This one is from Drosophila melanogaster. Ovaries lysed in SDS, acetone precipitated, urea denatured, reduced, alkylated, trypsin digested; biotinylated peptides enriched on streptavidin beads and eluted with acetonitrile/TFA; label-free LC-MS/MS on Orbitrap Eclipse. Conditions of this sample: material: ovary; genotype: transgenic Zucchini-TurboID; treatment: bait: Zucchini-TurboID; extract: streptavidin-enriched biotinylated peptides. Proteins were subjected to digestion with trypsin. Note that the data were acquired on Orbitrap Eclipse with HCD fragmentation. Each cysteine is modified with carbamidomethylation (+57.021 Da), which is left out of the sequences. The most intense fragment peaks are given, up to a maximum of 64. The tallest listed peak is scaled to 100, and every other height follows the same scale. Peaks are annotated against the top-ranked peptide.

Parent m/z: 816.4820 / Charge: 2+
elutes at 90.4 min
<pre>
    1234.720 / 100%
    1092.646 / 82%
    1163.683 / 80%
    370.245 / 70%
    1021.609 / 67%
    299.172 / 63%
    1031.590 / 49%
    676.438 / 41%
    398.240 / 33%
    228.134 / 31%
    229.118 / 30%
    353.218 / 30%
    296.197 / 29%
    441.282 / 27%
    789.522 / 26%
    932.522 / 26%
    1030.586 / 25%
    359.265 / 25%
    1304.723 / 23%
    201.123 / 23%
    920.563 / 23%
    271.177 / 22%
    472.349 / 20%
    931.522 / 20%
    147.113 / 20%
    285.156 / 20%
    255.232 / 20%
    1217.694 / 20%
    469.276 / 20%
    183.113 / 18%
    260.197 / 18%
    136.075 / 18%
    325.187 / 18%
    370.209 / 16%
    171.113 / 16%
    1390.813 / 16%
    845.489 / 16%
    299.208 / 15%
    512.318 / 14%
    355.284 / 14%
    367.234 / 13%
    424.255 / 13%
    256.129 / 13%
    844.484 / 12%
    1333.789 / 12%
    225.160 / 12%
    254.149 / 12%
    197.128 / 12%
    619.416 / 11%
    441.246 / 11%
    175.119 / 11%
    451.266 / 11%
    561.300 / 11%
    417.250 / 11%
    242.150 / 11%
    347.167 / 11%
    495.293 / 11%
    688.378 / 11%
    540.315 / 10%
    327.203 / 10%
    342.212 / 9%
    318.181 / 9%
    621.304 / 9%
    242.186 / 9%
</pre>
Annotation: y1 = 147.113, internal-GL = 171.113, internal-GLG = 228.134, b3 = 242.150, y2-H2O = 242.186, y2 = 260.197, a4 = 271.177, b4 = 299.172, internal-LGF = 318.181, internal-GLGV = 327.203, y3 = 359.265, a5 = 370.245, b5 = 398.240, internal-GFIV = 417.250, a6 = 441.282, b6-H2O = 451.266, b6 = 469.276, y4 = 472.349, a7 = 512.318, b7 = 540.315, y5 = 619.416, y6 = 676.438, y7 = 789.522, y8 = 920.563, y9 = 1021.609, y10 = 1092.646, y11 = 1163.683, y12-NH3 = 1217.694, y12 = 1234.720, y13 = 1333.789, y14 = 1390.813
Possible peptides:
  AGLGVAAATMLGFIVLK: near certain, 99%
Error: +0.9 ppm; Share of listed intensity explained: 62%; Cleavages seen: 14 of 16
Apparently also in the isolation window: DLVSSVVSGLLTIGDR, 2+, precursor 815.96. Ions: y1 = 175.119, b2 = 229.118, y3 = 347.167, y5 = 561.300, y8 = 844.484, y9 = 931.522, y10 = 1030.586